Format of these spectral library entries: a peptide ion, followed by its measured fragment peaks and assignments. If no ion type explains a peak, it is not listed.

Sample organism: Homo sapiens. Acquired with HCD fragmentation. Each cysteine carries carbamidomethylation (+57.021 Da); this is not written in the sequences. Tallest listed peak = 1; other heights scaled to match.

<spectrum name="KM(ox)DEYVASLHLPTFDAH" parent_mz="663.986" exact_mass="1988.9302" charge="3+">
<mz>110.072 120.082 136.076 156.078 171.113 181.097 199.109 209.104 212.140 223.156 227.115 251.151 263.072 338.186 342.143 364.150 392.114 408.141 461.206 489.211 532.244 590.255 669.305 683.276 687.312 782.352 800.396 853.375 922.403 937.454 940.414 989.501 1035.491 1053.496</mz>
<y>1.000 0.159 0.084 0.615 0.032 0.039 0.087 0.143 0.027 0.095 0.395 0.178 0.029 0.032 0.099 0.039 0.035 0.035 0.361 0.080 0.137 0.047 0.156 0.090 0.709 0.087 0.139 0.029 0.036 0.104 0.077 0.162 0.083 0.251</y>
<label>"imm(H)" "imm(F)" "imm(Y)" "y1" "internal VA" "internal PT-H2O" "internal PT" "y2-H2O" "b2-CH4SO" "internal LH-CO" "y2" "internal LH" "internal M(ox)D" "internal SLH" "y3" "internal TFD" "internal M(ox)DE" "internal DEY" "internal PTFD" "y4" "internal PTFDA" "y5" "y6-H2O" "b5" "y6" "b6" "y7" "b7" "b8-H2O" "y8" "b8" "b9-CH4SO" "b9-H2O" "b9"</label>
</spectrum>
Estimated probability: 99%

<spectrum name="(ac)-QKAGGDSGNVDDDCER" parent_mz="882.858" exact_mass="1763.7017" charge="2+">
<mz>175.120 281.162 282.145 299.172 353.183 370.209 410.205 464.194 579.219 581.276 669.277 694.246 809.272 873.854 908.346 1022.380 1079.400 1166.437 1281.473 1338.491 1395.512 1466.548</mz>
<y>0.184 0.046 0.496 0.754 0.279 0.217 0.049 0.197 0.128 0.047 0.051 0.228 0.269 1.000 0.183 0.070 0.260 0.296 0.061 0.067 0.281 0.732</y>
<label>"y1" "b2-H2O" "b2-NH3" "b2" "b3-NH3" "b3" "b4-NH3" "y3" "y4" "b6-H2O" "b7-NH3" "y5" "y6" "parent-H2O 2+" "y7" "y8" "y9" "y10" "y11" "y12" "y13" "y14"</label>
</spectrum>
Estimated probability: 95%

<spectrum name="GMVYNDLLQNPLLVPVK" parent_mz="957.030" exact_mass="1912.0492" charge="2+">
<mz>129.102 130.086 136.075 147.112 161.074 169.133 189.069 197.128 235.143 246.180 263.139 278.112 288.136 324.227 325.185 325.223 343.162 343.233 393.137 423.294 438.270 442.301 492.206 506.222 548.217 555.385 662.256 663.243 680.273 765.521 775.339 776.319 793.348 879.563 889.412 906.433 990.599 1007.621 1017.473 1034.499 1120.707 1148.541 1233.793 1348.824 1462.858 1625.917</mz>
<y>0.025 0.046 0.058 0.148 0.051 0.076 0.156 0.087 0.029 0.044 0.027 0.044 0.214 0.028 0.020 0.024 0.047 1.000 0.085 0.031 0.045 0.306 0.037 0.022 0.030 0.061 0.025 0.094 0.038 0.203 0.022 0.050 0.041 0.218 0.026 0.043 0.077 0.273 0.023 0.027 0.284 0.022 0.119 0.080 0.131 0.049</y>
<label>"y1-H2O" "y1-NH3" "imm(Y)" "y1" "a2" "internal VP-CO" "b2" "internal VP" "internal VY-CO" "y2" "internal VY" "internal YN" "b3" "internal PLL" "internal NPL" "y3-H2O" "internal NDL" "y3" "internal YND" "internal PLLV" "internal NPLL" "y4" "internal VYND" "internal YNDL" "b5-NH3" "y5" "b6-H2O" "b6-NH3" "b6" "y7" "b7-H2O" "b7-NH3" "b7" "y8" "b8-NH3" "b8" "y9-NH3" "y9" "b9-NH3" "b9" "y10" "b10" "y11" "y12" "y13" "y14"</label>
</spectrum>
Estimated probability: 99%